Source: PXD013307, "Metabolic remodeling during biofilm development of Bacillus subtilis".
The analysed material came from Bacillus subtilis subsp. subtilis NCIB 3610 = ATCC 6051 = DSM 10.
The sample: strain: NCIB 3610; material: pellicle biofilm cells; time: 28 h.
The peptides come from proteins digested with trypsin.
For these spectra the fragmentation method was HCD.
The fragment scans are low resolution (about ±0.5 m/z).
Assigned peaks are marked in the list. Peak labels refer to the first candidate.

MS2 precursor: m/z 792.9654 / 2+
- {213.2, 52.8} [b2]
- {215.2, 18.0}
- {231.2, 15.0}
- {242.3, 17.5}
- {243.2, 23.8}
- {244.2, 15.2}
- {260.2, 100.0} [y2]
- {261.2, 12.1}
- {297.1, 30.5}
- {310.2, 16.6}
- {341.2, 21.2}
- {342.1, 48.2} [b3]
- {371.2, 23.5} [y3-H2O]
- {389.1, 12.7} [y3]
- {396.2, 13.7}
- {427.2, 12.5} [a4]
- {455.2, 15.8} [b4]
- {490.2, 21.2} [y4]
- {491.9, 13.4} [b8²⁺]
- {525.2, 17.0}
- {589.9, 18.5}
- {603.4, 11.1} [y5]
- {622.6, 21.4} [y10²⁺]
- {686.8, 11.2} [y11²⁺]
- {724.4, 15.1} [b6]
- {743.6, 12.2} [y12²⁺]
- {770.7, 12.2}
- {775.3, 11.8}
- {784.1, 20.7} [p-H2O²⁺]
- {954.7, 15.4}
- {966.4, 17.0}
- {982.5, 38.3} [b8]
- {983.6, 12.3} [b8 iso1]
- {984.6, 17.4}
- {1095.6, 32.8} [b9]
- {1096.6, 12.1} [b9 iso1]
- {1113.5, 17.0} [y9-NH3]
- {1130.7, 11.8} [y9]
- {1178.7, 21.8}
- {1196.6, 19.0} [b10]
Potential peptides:
  VLEIIREELTEIK | confident
Formula: C71H125N17O23 | Calculated mass: 1583.9134 Da | Error: +1.8 ppm | Intensity explained: 63% | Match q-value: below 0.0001 | Taxon: Bacillus subtilis | Neutral mass: 1583.916 Da | Residues whose order the peaks leave open: I5-R6, I12-K13